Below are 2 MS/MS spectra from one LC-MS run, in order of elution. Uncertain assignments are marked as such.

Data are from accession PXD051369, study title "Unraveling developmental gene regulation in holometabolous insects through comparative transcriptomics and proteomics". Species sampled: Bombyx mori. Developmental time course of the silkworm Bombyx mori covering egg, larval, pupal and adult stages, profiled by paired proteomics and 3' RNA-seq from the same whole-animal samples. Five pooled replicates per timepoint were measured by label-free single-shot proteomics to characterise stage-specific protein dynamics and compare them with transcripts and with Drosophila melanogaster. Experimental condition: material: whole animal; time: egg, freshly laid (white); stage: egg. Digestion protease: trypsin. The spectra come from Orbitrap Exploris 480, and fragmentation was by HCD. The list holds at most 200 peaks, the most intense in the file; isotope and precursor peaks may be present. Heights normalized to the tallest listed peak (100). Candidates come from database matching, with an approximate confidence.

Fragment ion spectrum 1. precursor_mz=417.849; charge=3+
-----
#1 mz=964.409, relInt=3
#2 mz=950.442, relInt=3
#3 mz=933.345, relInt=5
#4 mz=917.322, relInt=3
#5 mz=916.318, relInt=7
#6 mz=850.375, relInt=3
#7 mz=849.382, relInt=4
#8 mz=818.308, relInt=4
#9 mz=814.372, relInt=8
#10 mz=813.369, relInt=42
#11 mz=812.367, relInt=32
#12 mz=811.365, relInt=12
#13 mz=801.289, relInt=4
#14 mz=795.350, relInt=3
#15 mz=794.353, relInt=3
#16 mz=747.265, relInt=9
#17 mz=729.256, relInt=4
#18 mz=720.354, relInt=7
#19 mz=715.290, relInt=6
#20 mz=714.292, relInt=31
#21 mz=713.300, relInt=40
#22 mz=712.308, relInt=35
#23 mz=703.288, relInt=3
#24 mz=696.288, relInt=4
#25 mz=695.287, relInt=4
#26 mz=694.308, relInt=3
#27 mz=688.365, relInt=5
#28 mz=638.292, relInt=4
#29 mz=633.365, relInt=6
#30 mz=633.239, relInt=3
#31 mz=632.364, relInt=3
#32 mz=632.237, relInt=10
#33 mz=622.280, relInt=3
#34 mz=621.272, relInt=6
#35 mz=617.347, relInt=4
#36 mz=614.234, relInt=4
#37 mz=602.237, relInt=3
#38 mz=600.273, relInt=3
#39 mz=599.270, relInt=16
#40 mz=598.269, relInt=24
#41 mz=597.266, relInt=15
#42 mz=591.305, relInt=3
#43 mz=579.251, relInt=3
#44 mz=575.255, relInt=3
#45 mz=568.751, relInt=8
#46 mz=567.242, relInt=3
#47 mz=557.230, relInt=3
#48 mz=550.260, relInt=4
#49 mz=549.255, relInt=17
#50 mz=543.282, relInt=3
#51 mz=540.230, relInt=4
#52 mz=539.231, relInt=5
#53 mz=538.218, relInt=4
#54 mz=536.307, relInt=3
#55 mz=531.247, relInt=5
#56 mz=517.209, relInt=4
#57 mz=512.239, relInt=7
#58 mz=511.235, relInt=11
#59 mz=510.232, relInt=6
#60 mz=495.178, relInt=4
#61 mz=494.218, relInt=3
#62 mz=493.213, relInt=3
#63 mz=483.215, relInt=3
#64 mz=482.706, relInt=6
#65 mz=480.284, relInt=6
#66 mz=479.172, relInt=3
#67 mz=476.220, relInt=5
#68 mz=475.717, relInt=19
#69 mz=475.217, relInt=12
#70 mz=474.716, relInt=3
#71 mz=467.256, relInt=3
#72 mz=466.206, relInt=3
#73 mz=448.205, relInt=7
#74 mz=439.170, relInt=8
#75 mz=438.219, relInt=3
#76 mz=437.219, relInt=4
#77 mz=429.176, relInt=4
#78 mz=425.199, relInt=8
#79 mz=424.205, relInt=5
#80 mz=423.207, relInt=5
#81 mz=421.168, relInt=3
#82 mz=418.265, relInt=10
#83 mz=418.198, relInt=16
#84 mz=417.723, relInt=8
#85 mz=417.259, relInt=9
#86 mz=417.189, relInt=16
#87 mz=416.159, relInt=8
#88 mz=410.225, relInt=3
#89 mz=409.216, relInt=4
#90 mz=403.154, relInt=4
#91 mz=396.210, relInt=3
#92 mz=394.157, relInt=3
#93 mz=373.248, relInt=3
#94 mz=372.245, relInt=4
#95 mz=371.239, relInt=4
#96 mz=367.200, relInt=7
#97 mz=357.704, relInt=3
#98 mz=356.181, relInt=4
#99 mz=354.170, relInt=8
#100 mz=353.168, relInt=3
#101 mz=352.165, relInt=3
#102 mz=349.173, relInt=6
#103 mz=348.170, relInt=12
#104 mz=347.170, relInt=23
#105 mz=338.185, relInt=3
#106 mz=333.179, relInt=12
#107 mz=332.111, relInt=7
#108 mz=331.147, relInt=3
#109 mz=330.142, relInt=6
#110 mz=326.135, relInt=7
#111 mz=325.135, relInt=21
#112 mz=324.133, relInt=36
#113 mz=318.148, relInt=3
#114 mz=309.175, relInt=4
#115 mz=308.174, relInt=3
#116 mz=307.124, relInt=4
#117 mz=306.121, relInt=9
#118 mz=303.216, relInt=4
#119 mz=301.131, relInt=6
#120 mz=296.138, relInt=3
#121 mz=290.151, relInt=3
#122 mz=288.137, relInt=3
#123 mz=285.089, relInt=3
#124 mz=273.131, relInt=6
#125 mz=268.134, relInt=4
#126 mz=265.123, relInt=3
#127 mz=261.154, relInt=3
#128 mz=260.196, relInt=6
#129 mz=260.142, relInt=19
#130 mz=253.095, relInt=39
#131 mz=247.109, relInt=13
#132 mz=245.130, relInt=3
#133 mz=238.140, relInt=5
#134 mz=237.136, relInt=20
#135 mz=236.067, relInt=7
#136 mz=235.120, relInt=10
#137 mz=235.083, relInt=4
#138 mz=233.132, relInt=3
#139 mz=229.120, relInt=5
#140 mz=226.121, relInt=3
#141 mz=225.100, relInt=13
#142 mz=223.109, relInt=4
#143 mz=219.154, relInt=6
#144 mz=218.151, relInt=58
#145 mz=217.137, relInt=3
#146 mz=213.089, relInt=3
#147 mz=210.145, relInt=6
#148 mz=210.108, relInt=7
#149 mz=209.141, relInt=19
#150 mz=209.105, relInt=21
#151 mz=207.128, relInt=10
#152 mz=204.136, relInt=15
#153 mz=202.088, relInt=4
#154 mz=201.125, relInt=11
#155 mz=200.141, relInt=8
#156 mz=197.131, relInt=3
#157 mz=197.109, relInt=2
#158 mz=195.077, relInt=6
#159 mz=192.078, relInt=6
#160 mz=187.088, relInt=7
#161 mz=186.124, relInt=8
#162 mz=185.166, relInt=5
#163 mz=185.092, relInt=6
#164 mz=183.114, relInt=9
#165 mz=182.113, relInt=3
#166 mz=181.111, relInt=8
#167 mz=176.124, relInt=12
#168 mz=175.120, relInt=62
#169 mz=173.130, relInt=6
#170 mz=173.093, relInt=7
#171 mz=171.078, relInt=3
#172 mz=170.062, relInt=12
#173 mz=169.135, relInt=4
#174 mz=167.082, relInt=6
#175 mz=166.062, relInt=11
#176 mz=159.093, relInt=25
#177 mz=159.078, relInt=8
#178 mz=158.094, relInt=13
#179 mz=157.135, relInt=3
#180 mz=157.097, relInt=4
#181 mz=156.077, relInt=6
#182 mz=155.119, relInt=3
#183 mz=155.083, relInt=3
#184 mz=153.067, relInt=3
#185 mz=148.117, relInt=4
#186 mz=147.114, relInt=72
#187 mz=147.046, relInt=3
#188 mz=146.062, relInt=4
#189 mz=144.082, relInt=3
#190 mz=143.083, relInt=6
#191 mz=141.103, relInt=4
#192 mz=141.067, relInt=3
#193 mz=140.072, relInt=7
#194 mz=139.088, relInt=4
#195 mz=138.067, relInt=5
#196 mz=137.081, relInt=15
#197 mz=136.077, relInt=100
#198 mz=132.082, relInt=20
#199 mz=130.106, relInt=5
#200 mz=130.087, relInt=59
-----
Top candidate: TWDH[Oxidation]FTDDAK - 0.50; else something else - 0.50
Neutral mass: 1250.525 Da
Peaks accounted for:
- y1, 147.11
- y2, 218.15
- y3, 333.18
- y4, 448.21
- y5, 549.26
- y7, 849.38
- y8, 964.41
- y8^2, 482.71
- b2, 288.14
- b5, 703.29
- y1-NH3, 130.09
- y2-H2O, 200.14
- y2-NH3, 201.13
- y5-H2O, 531.25
- a2, 260.14
- int(TDD), 332.11
- int(DH[Oxidation]F), 416.16
- int(DH[Oxidation]FT), 517.21
- int(WDH[Oxidation]F), 602.24
- imm W, 159.09
- y1 isotope, 148.12
- y2 isotope, 219.15
- y5 isotope, 550.26

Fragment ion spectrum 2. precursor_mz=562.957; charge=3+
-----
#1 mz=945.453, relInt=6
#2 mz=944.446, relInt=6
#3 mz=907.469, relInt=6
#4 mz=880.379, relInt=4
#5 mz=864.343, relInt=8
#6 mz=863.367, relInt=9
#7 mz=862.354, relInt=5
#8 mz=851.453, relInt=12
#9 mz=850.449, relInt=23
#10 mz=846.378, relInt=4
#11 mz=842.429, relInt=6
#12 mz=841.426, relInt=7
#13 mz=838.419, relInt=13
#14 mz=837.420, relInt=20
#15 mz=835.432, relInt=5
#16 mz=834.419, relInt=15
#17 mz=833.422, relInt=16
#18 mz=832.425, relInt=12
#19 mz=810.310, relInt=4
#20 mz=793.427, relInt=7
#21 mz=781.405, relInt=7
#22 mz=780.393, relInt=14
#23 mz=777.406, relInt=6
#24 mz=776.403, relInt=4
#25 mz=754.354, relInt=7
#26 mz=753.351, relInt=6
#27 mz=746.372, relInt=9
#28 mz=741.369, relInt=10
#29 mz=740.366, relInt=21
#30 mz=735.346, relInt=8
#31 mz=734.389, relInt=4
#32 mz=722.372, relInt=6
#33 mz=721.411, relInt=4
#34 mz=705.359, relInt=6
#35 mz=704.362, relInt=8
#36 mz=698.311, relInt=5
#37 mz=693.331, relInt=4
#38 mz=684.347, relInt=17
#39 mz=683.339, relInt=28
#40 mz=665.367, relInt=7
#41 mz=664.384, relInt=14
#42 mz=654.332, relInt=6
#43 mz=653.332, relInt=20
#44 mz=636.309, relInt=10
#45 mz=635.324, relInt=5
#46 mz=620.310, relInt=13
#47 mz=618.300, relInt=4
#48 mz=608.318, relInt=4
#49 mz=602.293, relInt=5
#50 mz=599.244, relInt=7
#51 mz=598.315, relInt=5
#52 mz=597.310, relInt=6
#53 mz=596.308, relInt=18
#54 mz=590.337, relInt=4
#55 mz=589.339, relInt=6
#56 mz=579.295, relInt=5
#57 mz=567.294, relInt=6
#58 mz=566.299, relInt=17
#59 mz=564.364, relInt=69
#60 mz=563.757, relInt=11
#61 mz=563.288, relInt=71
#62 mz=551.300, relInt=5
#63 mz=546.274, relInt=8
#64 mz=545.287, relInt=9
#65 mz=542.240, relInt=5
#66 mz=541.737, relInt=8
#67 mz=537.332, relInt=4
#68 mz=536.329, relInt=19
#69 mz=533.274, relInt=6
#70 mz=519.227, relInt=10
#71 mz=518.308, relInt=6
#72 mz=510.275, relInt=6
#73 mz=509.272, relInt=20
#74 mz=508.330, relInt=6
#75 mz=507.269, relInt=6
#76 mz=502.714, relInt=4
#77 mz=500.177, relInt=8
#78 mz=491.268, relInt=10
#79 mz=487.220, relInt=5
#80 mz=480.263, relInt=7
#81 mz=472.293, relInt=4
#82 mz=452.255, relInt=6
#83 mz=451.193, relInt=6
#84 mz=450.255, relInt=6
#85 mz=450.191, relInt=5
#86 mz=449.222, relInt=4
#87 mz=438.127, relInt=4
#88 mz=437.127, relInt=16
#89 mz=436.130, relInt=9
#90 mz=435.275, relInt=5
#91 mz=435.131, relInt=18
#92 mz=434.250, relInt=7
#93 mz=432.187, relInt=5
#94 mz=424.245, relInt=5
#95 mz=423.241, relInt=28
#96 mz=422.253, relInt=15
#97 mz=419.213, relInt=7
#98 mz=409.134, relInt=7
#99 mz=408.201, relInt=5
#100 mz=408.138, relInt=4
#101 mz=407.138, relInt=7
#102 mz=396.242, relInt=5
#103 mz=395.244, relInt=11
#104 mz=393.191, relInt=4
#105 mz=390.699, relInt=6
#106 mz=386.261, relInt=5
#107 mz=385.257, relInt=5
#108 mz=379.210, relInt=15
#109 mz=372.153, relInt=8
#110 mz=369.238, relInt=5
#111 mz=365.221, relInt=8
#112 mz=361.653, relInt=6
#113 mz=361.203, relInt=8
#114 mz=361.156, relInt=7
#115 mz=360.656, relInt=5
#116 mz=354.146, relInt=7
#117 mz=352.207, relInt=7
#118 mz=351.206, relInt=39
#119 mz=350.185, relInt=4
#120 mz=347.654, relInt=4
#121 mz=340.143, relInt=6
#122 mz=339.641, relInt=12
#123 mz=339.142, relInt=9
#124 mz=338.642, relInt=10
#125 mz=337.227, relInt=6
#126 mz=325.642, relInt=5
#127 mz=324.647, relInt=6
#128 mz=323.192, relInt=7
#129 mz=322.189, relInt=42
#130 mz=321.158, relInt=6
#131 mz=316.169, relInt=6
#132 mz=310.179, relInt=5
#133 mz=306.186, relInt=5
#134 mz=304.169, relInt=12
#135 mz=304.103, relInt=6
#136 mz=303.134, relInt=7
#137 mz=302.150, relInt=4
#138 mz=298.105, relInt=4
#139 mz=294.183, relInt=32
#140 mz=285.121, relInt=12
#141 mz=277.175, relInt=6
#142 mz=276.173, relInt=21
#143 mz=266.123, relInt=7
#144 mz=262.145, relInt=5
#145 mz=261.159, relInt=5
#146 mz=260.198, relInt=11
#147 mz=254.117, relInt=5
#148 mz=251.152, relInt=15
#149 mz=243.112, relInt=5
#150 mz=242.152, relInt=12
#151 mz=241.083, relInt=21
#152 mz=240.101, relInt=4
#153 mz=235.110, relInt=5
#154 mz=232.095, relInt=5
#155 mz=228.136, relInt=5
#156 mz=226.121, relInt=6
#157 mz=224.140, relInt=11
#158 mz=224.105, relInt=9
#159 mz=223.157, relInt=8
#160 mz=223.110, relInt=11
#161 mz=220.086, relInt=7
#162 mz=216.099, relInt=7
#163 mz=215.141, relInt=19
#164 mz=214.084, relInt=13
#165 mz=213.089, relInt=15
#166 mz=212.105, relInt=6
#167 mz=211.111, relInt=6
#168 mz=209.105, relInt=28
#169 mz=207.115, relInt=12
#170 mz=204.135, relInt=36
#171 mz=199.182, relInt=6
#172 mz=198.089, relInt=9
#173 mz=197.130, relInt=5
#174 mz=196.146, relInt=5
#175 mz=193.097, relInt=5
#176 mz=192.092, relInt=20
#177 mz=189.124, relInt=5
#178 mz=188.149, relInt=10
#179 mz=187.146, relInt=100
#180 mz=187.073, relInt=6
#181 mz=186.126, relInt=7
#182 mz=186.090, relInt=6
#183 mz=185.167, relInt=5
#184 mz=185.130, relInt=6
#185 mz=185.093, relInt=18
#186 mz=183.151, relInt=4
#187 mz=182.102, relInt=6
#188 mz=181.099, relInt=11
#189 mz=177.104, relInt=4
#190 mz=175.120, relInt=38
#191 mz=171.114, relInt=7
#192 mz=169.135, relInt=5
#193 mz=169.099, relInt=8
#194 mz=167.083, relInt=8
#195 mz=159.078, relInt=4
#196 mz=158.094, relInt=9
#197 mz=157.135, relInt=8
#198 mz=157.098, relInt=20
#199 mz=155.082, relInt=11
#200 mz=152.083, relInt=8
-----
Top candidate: TLAHLQE[Carbamidomethyl]GPSSGSAFK - 0.55; else TLAHLQEGPSSGSAFK[Carbamidomethyl] - 0.15; else something else - 0.30
Neutral mass: 1685.849 Da
Peaks accounted for (top candidate):
- y2, 294.18
- y3, 365.22
- y4, 452.26
- y5, 509.27
- y6, 596.31
- y7, 683.34
- y8, 780.39
- y8^2, 390.70
- y9, 837.42
- y9^2, 419.21
- b2, 215.14
- b4, 423.24
- b5, 536.33
- b6, 664.38
- b7, 850.45
- b8, 907.47
- b10^2, 546.27
- b12^2, 618.30
- y2-H2O, 276.17
- y4-H2O, 434.25
- y5-H2O, 491.27
- b2-H2O, 197.13
- b5-H2O, 518.31
- b7-H2O, 832.43
- b7-NH3, 833.42
- a2, 187.15
- a4, 395.24
- a5, 508.33
- int(GSA-H2O), 198.09
- int(SSG-H2O), 214.08
- int(GSA), 216.10
- int(SSG), 232.10
- int(SGSA), 303.13
- int(LAH), 322.19
- int(QE[Carbamidomethyl]G-H2O), 354.15
- int(QE[Carbamidomethyl]G), 372.15
- int(HLQ), 379.21
- int(LAHL), 435.28
- int(PSSGSA), 487.22
- a2 isotope, 188.15
- y2-H2O isotope, 277.18
- int(LAH) isotope, 323.19
- b4 isotope, 424.25
- y5 isotope, 510.28
- b5 isotope, 537.33
- y6 isotope, 597.31
- y6 2nd isotope, 598.32
- y7 isotope, 684.35
- b7-NH3 isotope, 834.42
- y9 isotope, 838.42
- b7 isotope, 851.45